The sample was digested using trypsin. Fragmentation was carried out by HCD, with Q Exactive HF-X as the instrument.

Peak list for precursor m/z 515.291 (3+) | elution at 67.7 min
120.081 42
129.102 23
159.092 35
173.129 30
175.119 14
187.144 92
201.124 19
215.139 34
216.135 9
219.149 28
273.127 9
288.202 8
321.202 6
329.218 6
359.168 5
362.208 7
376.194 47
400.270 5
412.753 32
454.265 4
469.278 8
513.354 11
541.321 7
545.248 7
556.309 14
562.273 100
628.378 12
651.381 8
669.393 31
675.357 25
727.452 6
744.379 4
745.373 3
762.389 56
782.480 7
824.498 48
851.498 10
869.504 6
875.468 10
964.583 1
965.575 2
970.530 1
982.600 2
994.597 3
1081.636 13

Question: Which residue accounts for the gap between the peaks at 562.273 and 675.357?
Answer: Taking the difference yields 113.084, in agreement with leucine or isoleucine (L/I), residue mass 113.084.

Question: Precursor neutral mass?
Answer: Mass (neutral) 1542.851 Da, computed as (m/z − 1.00728) × 3.

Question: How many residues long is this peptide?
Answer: The peptide has 14 residues.

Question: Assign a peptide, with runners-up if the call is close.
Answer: SKGPVSLLSLWSNR
Conf.: very strong, 99%

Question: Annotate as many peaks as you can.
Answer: {"175.119": "y1", "376.194": "y3", "562.273": "y4", "675.357": "y5", "762.389": "y6", "875.468": "y7", "216.135": "b2", "469.278": "b5", "556.309": "b6", "669.393": "b7", "782.480": "b8", "869.504": "b9", "982.600": "b10", "359.168": "y3-17", "545.248": "y4-17", "273.127": "y4-17^2", "744.379": "y6-18", "651.381": "b7-18", "851.498": "b9-18", "964.583": "b10-18", "965.575": "b10-17", "173.129": "int SL-28", "201.124": "int SL", "159.092": "imm. W"}
Another precursor seems to contribute: TLFVSGLPVDIKPR, charge 3, m/z 514.64; its peaks: b2 215.139, b3 362.208, y3 400.270, y4 513.354, y5 628.378, y7 824.498, y10 1081.636